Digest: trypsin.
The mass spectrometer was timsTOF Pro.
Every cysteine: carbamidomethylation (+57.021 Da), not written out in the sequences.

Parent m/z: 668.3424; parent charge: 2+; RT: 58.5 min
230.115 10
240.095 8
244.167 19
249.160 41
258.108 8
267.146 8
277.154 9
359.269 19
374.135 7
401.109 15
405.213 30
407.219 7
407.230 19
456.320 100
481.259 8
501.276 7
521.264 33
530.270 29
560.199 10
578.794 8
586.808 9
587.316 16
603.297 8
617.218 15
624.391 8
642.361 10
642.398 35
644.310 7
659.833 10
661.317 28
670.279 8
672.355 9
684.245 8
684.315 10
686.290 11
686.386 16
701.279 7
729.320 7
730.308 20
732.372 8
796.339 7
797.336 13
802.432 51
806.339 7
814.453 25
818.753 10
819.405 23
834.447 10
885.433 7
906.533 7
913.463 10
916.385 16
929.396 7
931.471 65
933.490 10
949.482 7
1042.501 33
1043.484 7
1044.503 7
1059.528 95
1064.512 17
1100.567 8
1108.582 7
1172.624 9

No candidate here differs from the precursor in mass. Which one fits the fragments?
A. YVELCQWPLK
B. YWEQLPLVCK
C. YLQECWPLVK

C, namely YLQECWPLVK.

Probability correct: 99%
Annotation:
456.320,y4
1059.528,y8
931.471,y7
802.432,y6
249.160,a2
642.398,y5
1042.501,y8-NH3
521.264,y8-H2O++
405.213,b3
530.270,y8++
359.269,y3
230.115,internal-QE-CO
659.833,precursor-NH3++
913.463,y7-H2O
586.808,y9++
1172.624,y9
277.154,b2
258.108,internal-QE